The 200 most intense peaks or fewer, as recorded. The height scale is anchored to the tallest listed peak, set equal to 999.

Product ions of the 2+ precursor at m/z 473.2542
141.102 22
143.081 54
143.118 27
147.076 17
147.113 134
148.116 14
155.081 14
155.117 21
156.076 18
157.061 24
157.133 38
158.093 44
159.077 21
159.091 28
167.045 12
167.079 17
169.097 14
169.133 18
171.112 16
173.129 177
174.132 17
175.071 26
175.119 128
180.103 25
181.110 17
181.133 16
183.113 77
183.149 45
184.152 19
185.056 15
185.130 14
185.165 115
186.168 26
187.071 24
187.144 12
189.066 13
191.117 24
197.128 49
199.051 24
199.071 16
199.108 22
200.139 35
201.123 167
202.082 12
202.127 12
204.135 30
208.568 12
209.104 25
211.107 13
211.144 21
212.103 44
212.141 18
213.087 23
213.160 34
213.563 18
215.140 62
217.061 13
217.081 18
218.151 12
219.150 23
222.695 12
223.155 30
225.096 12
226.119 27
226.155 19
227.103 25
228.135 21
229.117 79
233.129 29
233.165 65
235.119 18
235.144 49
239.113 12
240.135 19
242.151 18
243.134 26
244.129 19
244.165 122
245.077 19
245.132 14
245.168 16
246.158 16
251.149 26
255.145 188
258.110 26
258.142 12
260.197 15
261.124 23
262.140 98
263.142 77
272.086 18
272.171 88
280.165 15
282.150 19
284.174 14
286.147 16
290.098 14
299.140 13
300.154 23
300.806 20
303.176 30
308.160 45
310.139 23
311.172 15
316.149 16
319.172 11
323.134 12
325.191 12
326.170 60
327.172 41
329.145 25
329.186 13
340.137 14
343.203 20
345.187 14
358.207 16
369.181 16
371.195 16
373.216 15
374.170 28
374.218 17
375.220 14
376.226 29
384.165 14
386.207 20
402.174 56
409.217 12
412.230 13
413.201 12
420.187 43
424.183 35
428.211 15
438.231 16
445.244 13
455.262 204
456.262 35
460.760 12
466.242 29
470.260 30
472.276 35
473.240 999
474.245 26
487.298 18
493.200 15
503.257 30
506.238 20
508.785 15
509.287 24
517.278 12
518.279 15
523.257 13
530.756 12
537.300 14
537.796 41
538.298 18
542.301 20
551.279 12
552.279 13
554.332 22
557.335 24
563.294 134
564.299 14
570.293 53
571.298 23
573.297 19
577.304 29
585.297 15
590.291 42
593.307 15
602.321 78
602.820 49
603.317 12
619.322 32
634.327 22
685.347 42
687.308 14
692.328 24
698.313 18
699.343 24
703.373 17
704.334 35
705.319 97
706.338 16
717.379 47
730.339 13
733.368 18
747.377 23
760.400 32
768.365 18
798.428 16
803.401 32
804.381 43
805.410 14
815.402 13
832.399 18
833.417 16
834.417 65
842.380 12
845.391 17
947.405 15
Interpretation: EVYVPNPK
Conf.: high, 95%
Alternatives: nothing close
Formula: C44H68N10O13 | Calculated monoisotopic mass: 944.4967 Da | Protein: Large ribosomal subunit protein bL27m (Mrpl27, A6HI62) | Observed mass: 944.494 Da | Residues the ladder does not order: E1-V2
Assigned peaks: y_4 = 455.26, a_2 = 201.12, y_1 = 147.11, y_2 = 244.17, b_2 = 229.12, b_5-H2O = 570.29, y_6 = 717.38, y_4 isotope = 456.26, b_3-H2O = 374.17, b_5-H2O isotope = 571.30, y_5 = 554.33, y_4^2+ = 228.14, y_2-H2O = 226.16, y_2 isotope = 245.17, y_3 = 358.21, y_4-NH3 = 438.23, y_5-NH3 = 537.30, y_1 isotope = 148.12, b_2-H2O = 211.11, a_2 isotope = 202.13

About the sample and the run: Sample from Rattus norvegicus. The sample: strain: Sprague-Dawley; material: liver; treatment: disulfiram; dose: 100 mg/kg body weight; medium: standard diet; time: 12 weeks. Digest: trypsin. The measurements used Q Exactive as the mass spectrometer and HCD for fragmentation.